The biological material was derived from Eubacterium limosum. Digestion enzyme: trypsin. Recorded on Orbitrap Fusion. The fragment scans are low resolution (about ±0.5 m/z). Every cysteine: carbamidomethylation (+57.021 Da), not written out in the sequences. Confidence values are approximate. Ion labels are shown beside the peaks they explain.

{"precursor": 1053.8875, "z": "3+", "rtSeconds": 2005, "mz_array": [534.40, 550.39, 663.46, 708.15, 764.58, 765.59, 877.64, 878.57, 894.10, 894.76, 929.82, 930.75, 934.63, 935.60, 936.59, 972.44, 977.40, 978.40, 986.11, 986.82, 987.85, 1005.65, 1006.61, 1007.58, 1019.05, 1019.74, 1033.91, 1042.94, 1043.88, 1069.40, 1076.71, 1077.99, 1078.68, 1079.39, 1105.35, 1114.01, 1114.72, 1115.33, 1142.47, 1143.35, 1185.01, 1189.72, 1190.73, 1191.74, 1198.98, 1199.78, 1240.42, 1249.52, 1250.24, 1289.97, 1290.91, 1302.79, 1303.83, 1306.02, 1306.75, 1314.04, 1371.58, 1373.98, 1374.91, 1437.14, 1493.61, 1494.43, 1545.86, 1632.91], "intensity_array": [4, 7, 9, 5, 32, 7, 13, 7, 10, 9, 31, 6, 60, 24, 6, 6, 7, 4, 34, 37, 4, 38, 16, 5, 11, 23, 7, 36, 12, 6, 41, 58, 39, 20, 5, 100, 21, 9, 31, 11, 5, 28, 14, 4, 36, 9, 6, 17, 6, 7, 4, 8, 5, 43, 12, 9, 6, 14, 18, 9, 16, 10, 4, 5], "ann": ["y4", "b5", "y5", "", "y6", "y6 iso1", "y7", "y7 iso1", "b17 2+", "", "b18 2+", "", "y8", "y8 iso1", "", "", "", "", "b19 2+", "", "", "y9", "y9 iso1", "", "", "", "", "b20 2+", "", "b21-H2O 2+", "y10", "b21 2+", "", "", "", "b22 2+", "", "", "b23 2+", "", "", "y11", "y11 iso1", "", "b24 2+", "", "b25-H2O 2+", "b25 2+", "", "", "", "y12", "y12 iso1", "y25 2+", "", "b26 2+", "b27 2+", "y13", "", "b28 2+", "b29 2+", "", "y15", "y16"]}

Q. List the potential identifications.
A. SLVIHPATTTHQQLSGDALLAAGITEDMIR
Confidence: very strong, 99%
Other candidates: n/a